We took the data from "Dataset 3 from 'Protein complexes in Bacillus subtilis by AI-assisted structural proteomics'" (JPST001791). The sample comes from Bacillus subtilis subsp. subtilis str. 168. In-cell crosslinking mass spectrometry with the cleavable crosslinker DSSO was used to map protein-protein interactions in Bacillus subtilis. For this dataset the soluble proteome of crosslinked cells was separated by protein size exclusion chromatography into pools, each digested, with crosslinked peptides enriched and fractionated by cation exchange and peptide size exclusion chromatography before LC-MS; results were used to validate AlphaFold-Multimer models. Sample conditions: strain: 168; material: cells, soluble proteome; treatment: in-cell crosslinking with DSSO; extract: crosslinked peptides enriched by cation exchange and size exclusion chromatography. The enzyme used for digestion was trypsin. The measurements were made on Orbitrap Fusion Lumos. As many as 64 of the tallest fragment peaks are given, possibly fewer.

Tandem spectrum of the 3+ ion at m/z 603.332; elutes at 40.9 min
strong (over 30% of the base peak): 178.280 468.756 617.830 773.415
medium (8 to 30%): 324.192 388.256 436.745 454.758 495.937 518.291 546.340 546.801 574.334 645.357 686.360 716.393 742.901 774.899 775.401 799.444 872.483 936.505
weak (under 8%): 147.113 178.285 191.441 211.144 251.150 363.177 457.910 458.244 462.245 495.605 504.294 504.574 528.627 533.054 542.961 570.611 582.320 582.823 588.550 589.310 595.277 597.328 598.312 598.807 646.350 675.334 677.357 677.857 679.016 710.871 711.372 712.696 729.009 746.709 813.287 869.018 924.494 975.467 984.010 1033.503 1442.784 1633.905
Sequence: [-17.0265]-QIVLHPGAHVGAGAEAGIK (prob. 0.99)
Modifications: cyclisation to pyroglutamate on the N-terminus | Elemental formula: C81H130N24O23 | Matched intensity: 68% | Protein: Probable endonuclease 4 (nfo, P54476) | Protein positions: 106-124 | Observed mass: 1806.974 Da | Residues whose order the peaks leave open: Q1-I2, P6-A8, G13-A14, A16-G17
Peaks accounted for: 147.11 (y1); 251.15 (int LH); 324.19 (b3); 363.18 (int HPGA); 388.26 (y4); 436.75 (y10^2); 462.25 (int PGAHV); 468.76 (b9^2); 495.61 (y16^3); 518.29 (b10^2); 528.63 (y17^3); 546.34 (a5); 546.80 (b11^2); 574.33 (b5); 582.32 (b12^2); 582.82 (b12^2 M+1); 597.33 (precursor-H2O^3); 617.83 (y14^2); 645.36 (y7); 646.35 (b14^2); 677.36 (y15-H2O^2); 677.86 (y15-H2O^2 M+1); 686.36 (y15^2); 710.87 (b15^2); 711.37 (b15^2 M+1); 716.39 (y8); 742.90 (y16^2); 773.42 (y9); 774.90 (b17^2); 775.40 (b17^2 M+1); 799.44 (b8); 872.48 (y10); 936.51 (b9)